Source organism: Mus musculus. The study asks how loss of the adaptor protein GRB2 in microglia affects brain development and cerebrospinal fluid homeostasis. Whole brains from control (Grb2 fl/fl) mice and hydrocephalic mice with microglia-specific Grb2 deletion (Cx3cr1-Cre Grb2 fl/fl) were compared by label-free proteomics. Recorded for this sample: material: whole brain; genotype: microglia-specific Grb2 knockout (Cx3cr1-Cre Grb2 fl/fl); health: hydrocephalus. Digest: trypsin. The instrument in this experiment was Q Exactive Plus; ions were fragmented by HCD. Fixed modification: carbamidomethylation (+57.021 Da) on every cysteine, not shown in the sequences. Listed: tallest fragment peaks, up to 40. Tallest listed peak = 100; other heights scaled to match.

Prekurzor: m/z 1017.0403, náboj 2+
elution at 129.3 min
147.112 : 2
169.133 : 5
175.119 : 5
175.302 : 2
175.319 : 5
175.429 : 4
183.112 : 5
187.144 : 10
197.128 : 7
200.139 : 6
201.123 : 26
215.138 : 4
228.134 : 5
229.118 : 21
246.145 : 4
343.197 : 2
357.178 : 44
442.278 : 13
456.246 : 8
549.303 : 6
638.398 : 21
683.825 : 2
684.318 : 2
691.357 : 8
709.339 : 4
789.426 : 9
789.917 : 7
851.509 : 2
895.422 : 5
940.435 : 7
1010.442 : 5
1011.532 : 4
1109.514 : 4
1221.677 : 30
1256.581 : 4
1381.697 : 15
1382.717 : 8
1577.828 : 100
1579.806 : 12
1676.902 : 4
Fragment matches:
169.133,internal VP-CO
175.119,y1
197.128,internal VP
200.139,internal QV-CO
201.123,a2
228.134,internal QV
229.118,b2
357.178,b3
442.278,y4
456.246,b4
638.398,y6
691.357,y12++
789.426,y14++
851.509,y8
1011.532,y9
1221.677,y11
1381.697,y12
1577.828,y14
1676.902,y15
Best match: DIQVPVCPLCNVPVPVAR [99%]
Chemical formula: C89H149N25O25S2
Monoisotopic mass: 2032.0598 Da
Intensity explained: 76%
Species: Mus musculus
Precursor neutral mass: 2032.066 Da